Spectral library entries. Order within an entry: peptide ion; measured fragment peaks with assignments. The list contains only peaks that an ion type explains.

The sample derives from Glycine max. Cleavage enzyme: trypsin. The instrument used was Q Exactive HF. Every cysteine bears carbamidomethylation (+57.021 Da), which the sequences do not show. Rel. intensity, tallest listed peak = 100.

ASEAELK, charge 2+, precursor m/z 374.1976
60.045 48 Imm-S
84.045 24 Imm-E-H2O
84.081 53 Imm-K-NH3
86.097 86 Imm-L/I
102.055 62 Imm-E
129.102 79 y1-H2O+
130.086 44 y1-NH3+
131.081 100 a2+
141.066 16 b2-H2O+
147.112 100 y1+
159.076 55 b2+
242.186 11 y2-H2O+
260.196 83 y2+
270.108 14 b3-H2O+
288.118 17 b3+
312.119 14 EAE-H2O internal
330.129 26 EAE internal
371.229 23 y3-H2O+
389.238 13 y3+
417.162 18 SEAE internal
460.276 53 y4+
571.306 11 y5-H2O+
589.318 31 y5+
676.350 30 y6+
Confidence in the match: good
Other contenders: ASEAEIK, speculative

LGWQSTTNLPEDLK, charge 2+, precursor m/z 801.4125
129.102 7 y1-H2O+
130.086 5 y1-NH3+
147.113 11 y1+
159.092 100 Imm-W
171.112 3 b2+
183.149 8 LP-CO internal
211.145 8 LP internal
227.102 4 PE internal
244.108 23 GW internal
260.197 16 y2+
315.144 14 WQ internal
329.184 2 TNL internal
342.129 23 PED internal
357.191 16 b3+
372.166 7 GWQ internal
375.224 13 y3+
455.212 13 LPED internal
485.251 8 b4+
504.267 4 y4+
583.310 7 y5-H2O+
601.319 95 y5+
614.316 3 y11-H2O++
714.401 12 y6+
828.447 9 y7+
929.496 16 y8+
1001.509 3 b9+
1030.542 18 y9+
1099.558 3 y10-H2O+
1100.556 3 y10-NH3+
1117.573 39 y10+
1228.609 13 y11-NH3+
1245.638 8 y11+
1488.719 3 y13+
Confidence in the match: firm

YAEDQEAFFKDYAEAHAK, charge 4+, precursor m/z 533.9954
147.113 12 y1+
201.123 10 y2-NH3+
207.113 100 a2+
217.098 9 b2-H2O+
218.150 19 y2+
235.107 57 b2+
280.141 9 AHA internal
338.148 9 EAH internal
350.134 32 DYA internal
355.123 13 EDQ-H2O internal
355.207 22 y3+
364.151 8 b3+
373.137 12 EDQ internal
391.200 8 FKD internal
426.245 22 y4+
479.183 9 b4+
538.269 7 y5-NH3+
555.289 21 y5+
607.245 7 b5+
626.327 23 y6+
789.389 20 y7+
886.416 7 y8-H2O+
904.414 44 y8+
1032.520 17 y9+
1179.588 10 y10+
Confidence in the match: firm

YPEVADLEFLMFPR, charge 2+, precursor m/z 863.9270
120.080 41 Imm-F
136.075 55 Imm-Y
143.118 7 VA-CO internal
171.112 8 VA internal
175.118 37 y1+
199.107 17 PE-CO internal
227.102 98 PE internal
233.129 34 a2+
255.145 10 y2-NH3+
261.123 43 b2+
272.171 32 y2+
326.171 41 PEV internal
390.164 66 b3+
489.235 11 b4+
512.236 13 PEVAD internal
550.282 15 y4+
663.367 14 y5+
810.431 37 y6+
939.478 45 y7+
1052.568 26 y8+
1167.590 47 y9+
1238.617 100 y10+
1337.689 40 y11+
1466.732 15 y12+
Confidence in the match: firm